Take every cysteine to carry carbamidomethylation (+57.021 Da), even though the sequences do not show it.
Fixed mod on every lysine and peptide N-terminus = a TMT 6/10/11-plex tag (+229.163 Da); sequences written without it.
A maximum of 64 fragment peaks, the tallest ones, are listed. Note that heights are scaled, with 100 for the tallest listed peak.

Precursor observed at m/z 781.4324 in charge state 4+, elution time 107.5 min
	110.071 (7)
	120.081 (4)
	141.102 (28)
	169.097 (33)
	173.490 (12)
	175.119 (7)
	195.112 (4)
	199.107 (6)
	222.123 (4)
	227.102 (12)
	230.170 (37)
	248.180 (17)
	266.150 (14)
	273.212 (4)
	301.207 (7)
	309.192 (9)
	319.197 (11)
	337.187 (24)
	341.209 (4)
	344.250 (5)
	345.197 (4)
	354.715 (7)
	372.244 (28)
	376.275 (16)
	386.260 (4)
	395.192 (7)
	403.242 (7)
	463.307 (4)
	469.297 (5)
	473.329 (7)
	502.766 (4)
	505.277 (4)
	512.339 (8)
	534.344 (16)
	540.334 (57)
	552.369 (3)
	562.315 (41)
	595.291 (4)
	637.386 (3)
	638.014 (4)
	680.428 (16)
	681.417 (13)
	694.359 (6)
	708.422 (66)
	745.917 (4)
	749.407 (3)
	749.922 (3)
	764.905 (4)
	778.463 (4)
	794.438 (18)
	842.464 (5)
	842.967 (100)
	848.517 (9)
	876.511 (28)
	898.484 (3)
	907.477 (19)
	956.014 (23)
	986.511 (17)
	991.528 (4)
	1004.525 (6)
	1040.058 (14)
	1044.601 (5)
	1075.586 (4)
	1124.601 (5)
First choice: AAPAPAPAPAPAPEPPKEPEFD[-18.0106]ASK
Match probability: 50%
Other candidates: AAPAPAPAPAPAPEPPKEPE[-18.0106]FDASK (40%)
Fragment ions for the first candidate: y1 (376.275) | y2 (463.307) | y3 (534.344) | y6 (907.477) | y7 (1004.525) | y7^2+ (502.766) | y9^2+ (745.917) | y10^2+ (794.438) | y11^2+ (842.967) | y11^3+ (562.315) | y13^2+ (956.014) | y14^2+ (991.528) | y15^2+ (1040.058) | y16^2+ (1075.586) | b1 (301.207) | b2 (372.244) | b3 (469.297) | b4 (540.334) | b5 (637.386) | b6 (708.422) | b8 (876.511) | b10 (1044.601) | y7-H2O (986.511) | y12-H2O^2+ (898.484) | a1 (273.212) | a2 (344.250) | a4 (512.339) | a6 (680.428) | a8 (848.517) | internal AP-CO (141.102) | internal AP (169.097) | internal PP (195.112) | internal PE-CO (199.107) | internal PE (227.102) | internal PAP (266.150) | internal APAP (337.187) | internal PAPE (395.192) | internal PAPAPA (505.277) | internal PPK (552.369) | internal EPPK (681.417) | internal PEPPK (778.463) | immonium F (120.081) | whole tag (230.170)

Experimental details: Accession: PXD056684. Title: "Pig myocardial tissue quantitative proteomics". Sample source (organism): Sus scrofa domesticus. Experimental condition: strain: Large White; material: myocardial tissue. Cleaved with trypsin. The spectra come from Orbitrap Fusion, and fragmentation was by HCD.